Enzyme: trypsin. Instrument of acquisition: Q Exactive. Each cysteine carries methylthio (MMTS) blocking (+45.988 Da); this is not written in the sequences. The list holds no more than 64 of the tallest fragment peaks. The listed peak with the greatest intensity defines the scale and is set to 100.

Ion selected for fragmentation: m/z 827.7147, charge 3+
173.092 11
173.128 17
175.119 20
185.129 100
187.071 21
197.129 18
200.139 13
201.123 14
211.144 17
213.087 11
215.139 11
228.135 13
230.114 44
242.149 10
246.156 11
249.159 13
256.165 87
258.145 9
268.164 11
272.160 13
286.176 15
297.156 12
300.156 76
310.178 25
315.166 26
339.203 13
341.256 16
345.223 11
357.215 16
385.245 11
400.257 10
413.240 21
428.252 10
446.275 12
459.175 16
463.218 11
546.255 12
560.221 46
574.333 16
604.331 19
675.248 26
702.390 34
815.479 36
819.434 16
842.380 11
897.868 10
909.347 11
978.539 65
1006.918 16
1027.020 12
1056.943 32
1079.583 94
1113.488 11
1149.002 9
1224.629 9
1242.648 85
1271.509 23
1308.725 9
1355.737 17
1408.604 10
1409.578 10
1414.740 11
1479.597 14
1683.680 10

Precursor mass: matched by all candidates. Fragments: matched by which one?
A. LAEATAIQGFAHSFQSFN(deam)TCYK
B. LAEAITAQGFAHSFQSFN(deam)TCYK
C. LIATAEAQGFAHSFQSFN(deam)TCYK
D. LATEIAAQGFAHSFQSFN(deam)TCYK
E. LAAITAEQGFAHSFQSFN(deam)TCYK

(E)

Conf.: confident, 99%
Ion assignments: 185.129 -> b2, 256.165 -> b3, 268.164 -> int. AIT-H2O, 286.176 -> int. AIT, 310.178 -> y2, 357.215 -> int. AAIT, 459.175 -> y3, 560.221 -> y4, 675.248 -> y5, 897.868 -> y15-NH3 2+, 909.347 -> y7, 1056.943 -> y18 2+, 1113.488 -> y19 2+, 1149.002 -> y20 2+, 1271.509 -> y10, 1479.597 -> y12, 1683.680 -> y14